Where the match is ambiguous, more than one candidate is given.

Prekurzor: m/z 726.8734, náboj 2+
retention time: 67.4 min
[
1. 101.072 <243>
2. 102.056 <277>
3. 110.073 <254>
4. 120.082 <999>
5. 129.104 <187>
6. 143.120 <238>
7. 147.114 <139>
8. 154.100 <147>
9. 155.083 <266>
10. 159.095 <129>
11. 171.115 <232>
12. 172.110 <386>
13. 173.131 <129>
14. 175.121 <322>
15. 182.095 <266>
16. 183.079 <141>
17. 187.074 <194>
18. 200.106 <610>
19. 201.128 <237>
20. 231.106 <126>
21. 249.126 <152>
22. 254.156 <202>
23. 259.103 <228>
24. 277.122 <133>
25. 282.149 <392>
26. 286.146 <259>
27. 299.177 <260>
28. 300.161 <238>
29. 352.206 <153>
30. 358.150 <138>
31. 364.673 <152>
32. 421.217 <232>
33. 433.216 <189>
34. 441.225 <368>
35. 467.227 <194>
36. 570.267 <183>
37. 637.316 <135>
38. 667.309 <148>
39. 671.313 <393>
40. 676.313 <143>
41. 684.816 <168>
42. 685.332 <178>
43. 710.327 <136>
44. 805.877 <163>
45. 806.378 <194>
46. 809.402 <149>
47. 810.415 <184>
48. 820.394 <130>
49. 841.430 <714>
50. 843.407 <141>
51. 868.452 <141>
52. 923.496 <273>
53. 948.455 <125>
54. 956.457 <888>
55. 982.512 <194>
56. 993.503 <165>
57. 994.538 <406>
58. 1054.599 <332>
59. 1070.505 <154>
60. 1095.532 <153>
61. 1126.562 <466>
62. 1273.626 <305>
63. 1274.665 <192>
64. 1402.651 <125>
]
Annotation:
y1: 147.114
y7: 868.452
y8: 982.512
b2: 187.074
imm Q: 101.072
imm E: 102.056
imm F: 120.082
Leading candidate: DAGNLNFEFQVAK
Confidence: 35%
Measured neutral mass: 1451.732 Da

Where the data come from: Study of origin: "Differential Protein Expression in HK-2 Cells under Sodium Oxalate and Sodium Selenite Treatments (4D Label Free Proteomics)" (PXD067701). The sample is from Homo sapiens. Sample details: strain: HK-2; material: cells; treatment: sodium oxalate. Proteins were cut into peptides with trypsin. Setup: Q Exactive, HCD.